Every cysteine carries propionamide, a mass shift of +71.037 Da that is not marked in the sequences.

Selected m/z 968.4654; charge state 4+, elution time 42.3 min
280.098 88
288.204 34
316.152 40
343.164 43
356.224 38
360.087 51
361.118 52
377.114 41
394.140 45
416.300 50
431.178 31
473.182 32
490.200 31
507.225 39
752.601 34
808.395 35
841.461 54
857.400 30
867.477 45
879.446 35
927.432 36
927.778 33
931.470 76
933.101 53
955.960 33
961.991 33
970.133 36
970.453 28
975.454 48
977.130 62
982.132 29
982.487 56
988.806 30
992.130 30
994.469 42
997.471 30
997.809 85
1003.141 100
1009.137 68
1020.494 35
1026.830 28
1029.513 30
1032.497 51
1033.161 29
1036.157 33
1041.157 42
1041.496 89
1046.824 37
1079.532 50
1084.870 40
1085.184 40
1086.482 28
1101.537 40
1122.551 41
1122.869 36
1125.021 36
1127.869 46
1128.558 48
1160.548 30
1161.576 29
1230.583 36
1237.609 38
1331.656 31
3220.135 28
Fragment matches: {"280.098": "y2+", "316.152": "b3+", "377.114": "y3-NH3+", "394.140": "y3+", "431.178": "b4+", "490.200": "y4-NH3+", "507.225": "y4+", "927.432": "b24+++", "1029.513": "b9+", "1041.496": "b27+++", "1237.609": "b11+"}
Peptide call: SIDDLEEKVAHAKEENLSM(ox)HQMLDQTLLELNNM(ox) (weak, 50%) / SIDDLEEKVAHAKEENLSMHQM(ox)LDQTLLELNNM(ox) (weak, 40%)

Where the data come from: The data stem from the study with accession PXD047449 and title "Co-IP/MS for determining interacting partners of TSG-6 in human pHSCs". Organism(s): Homo sapiens. Cleavage enzyme: trypsin. Precursors were fragmented using HCD; instrument: Orbitrap Fusion.